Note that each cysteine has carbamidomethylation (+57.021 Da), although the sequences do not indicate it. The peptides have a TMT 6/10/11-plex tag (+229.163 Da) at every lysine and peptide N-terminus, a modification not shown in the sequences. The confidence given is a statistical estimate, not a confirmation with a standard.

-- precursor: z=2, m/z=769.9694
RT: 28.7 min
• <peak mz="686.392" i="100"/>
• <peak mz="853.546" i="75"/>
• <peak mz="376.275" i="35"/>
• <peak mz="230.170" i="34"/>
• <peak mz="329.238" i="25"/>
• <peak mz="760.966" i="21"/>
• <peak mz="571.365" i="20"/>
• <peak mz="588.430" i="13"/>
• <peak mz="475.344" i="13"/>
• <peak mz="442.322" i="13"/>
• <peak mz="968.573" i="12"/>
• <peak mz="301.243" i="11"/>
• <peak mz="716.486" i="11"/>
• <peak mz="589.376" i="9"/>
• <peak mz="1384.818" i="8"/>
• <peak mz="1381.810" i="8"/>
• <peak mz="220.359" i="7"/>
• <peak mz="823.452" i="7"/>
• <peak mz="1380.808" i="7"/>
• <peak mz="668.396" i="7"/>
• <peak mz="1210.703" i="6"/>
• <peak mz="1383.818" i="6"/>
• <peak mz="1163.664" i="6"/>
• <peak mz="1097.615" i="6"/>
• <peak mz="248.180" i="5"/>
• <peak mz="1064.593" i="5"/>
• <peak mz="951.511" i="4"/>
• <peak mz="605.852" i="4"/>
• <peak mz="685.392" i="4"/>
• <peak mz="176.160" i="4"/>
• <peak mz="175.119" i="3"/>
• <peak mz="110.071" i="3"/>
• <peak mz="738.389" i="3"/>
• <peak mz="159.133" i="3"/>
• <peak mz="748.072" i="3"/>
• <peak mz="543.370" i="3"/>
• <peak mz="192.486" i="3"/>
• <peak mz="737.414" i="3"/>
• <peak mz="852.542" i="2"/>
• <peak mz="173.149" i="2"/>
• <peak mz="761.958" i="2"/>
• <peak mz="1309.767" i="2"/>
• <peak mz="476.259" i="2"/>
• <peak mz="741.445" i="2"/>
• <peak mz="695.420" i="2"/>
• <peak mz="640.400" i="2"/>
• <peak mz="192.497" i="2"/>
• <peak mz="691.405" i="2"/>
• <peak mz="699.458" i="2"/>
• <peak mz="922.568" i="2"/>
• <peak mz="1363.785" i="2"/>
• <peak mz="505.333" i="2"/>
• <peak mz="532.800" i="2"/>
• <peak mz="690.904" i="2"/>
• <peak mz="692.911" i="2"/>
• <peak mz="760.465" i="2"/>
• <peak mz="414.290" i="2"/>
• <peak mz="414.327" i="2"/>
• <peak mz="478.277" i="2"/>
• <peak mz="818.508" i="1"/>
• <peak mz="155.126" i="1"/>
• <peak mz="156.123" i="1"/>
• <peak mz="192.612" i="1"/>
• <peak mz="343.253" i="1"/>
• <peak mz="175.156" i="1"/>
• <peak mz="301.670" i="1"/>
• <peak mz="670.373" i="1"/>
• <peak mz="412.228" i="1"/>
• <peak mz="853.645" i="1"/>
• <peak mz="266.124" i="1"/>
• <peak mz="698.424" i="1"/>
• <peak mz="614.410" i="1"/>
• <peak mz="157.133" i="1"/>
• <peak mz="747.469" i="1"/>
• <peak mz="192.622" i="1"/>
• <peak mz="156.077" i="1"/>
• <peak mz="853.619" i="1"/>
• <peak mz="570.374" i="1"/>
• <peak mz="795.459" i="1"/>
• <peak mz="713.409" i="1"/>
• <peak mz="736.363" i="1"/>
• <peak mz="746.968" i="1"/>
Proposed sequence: VLEN[+0.9840]HQLVK
Reliability: confident
Molecular formula: C64[13C]8H121N15[15N]2O19; Calculated monoisotopic mass: 1537.9234 Da; Precursor mass error: +0.6 ppm; Explained intensity: 76%; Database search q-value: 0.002; Source protein: Large ribosomal subunit protein bL17 (rplQ, A0ABX6NBQ7); Location: 69-77; Measured neutral mass: 1537.924 Da; Order taken from the database: none
What each peak is:
686.392  b4
853.546  y5
376.275  y1
230.170  whole tag
329.238  b1
760.966  p-18^2
571.365  b3
588.430  y3
475.344  y2
442.322  b2
968.573  y6
301.243  a1
716.486  y4
823.452  b5
1210.703  y8
1163.664  b8
1097.615  y7
1064.593  b7
951.511  b6
605.852  y8^2
110.071  immonium H
543.370  a3
476.259  b6^2
699.458  y4-17
532.800  b7^2
414.327  a2
478.277  internal HQLV
412.228  b5^2
266.124  internal HQ
795.459  a5

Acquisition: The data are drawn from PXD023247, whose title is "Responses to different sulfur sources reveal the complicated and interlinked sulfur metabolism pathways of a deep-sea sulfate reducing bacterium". The biological material was derived from Oceanidesulfovibrio marinus. Sample conditions: run type: fraction series; strain: CS1; material: cells. Proteins were subjected to digestion with trypsin. Spectra were recorded on Q Exactive Plus using HCD fragmentation.